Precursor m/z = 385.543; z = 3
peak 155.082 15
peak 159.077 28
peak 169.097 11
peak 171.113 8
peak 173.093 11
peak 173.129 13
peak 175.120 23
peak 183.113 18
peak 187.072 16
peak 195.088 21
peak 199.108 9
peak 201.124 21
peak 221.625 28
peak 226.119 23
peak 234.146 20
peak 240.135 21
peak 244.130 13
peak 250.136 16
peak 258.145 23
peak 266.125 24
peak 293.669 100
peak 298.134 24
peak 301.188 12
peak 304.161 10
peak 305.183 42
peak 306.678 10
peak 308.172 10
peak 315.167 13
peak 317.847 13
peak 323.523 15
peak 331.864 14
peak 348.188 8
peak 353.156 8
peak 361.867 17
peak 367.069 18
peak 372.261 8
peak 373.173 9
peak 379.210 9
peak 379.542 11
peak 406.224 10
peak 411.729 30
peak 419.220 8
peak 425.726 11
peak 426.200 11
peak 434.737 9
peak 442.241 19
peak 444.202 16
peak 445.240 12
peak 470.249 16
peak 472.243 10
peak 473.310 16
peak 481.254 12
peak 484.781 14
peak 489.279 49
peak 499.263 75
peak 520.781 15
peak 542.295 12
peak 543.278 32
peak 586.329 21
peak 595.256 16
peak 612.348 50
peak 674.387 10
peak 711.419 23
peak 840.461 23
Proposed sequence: ADKEVLGHASK
Confidence in the match: 99%
Mods: none | Chemical formula: C49H83N15O17 | Intensity explained: 56% | Bond coverage: 9 of 10 | Neutral mass: 1153.607 Da | Order taken from the database: S10-K11
Marked peaks: 499.26 -> y5+, 612.35 -> y6+, 305.18 -> y3+, 543.28 -> b5+, 411.73 -> y8-H2O++, 159.08 -> a2+, 221.63 -> y4++, 266.13 -> int GHA, 258.15 -> int KE, 711.42 -> y7+, 840.46 -> y8+, 240.14 -> int KE-H2O, 195.09 -> int GH, 234.15 -> y2+, 442.24 -> y4+, 361.87 -> y10+++, 187.07 -> b2+, 250.14 -> y5++, 323.52 -> y9+++, 484.78 -> y9++, 315.17 -> b3+, 244.13 -> int DK, 542.30 -> y10++, 481.25 -> y5-H2O+, 379.54 -> p-H2O+++, 426.20 -> b4-H2O+, 425.73 -> b8++, 306.68 -> y6++, 308.17 -> int LGH, 472.24 -> int DKEV, 373.17 -> int DKE, 379.21 -> int LGHA, 348.19 -> b7-H2O++, 171.11 -> int LG, 353.16 -> int GHAS

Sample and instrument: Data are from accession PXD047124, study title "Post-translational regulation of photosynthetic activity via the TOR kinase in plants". Organism of origin: Nicotiana benthamiana. Conditions of this sample: material: leaf; treatment: vehicle (DMSO). The peptides come from proteins digested with trypsin. Peptides were fragmented with HCD and the spectra were recorded on Q Exactive.